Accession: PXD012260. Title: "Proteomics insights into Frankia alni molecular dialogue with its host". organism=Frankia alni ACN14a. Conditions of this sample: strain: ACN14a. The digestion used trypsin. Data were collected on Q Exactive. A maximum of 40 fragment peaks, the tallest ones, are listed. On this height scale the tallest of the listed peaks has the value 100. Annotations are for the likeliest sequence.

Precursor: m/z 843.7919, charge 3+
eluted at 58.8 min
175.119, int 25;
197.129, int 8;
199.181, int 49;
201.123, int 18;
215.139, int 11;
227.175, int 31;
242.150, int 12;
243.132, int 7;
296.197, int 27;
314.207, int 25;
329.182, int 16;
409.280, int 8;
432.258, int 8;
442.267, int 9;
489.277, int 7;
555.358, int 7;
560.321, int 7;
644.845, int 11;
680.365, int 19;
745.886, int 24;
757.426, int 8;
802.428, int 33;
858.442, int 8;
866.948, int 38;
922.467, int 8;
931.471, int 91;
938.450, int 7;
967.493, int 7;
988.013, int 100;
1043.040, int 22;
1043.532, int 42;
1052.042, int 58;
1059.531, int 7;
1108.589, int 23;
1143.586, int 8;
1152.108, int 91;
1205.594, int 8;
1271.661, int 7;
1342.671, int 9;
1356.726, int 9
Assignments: 175.119: y1 +R; 644.845: y11++; 680.365: y12++ +A; 745.886: y13++ +M; 802.428: y14++ +L; 866.948: y15++ +E; 931.471: y16++ +E; 988.013: y17++ +L; 1052.042: y18++ +Q; 1108.589: y19++ +L; 1152.108: y20++ +S; 227.175: b2 +LL; 314.207: b3 +S; 1271.661: y11-NH3; 858.442: y15-NH3++; 922.467: y16-H2O++; 1043.040: y18-H2O++; 1043.532: y18-NH3++; 1143.586: y20-NH3++; 296.197: b3-H2O; 409.280: b4-H2O; 199.181: a2; 197.129: internal-LT-H2O; 201.123: internal-LS; 215.139: internal-LT; 242.150: internal-LQ; 243.132: internal-LE; 329.182: internal-SLQ; 442.267: internal-LSLQ
Best hit: LLSLQLEELMAGVETERELTVR (99%)
Chemical formula: C109H189N29O37S | Precursor mass error: +0.7 ppm | Bond coverage: 11 of 21 | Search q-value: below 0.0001 | Observed mass: 2528.354 Da | Order not fixed by the main ion series: G12-V21